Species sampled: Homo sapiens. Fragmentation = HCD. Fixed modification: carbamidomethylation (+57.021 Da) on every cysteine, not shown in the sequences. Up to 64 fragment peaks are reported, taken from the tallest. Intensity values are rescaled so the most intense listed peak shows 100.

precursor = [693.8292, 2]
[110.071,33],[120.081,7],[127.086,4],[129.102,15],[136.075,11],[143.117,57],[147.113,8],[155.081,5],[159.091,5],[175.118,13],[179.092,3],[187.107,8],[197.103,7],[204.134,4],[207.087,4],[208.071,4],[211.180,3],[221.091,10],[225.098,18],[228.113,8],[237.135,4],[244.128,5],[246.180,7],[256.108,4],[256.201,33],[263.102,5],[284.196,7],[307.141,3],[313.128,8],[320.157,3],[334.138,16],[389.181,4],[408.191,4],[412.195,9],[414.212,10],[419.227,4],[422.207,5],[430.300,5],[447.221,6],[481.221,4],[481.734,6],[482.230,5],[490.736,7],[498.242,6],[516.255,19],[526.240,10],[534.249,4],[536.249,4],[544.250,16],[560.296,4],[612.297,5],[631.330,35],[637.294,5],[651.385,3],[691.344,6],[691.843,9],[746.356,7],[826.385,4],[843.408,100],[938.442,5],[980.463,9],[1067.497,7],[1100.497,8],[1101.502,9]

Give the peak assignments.
110.071 imm. H
136.075 imm. Y
159.091 imm. W
175.118 y1
187.107 int. VS
197.103 int. SH-CO
207.087 int. SH-H2O
221.091 b2
225.098 int. SH
244.128 int. GVS
320.157 b3
389.181 b4-H2O
422.207 y8^2
481.734 y9-H2O^2
490.736 y9^2
516.255 a5
526.240 b5-H2O
534.249 y10^2
544.250 b5
560.296 y5
612.297 y12^2
631.330 y6
746.356 y7
826.385 y8-NH3
843.408 y8
980.463 y9
1067.497 y10

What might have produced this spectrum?
YGVSHPDAGAAWR
ID confidence: near certain

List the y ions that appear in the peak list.
y1, y5, y6, y7, y8, y9, y10 and y12.

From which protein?
Alpha-N-acetylglucosaminidase (NAGLU, P54802), residues 483 to 495.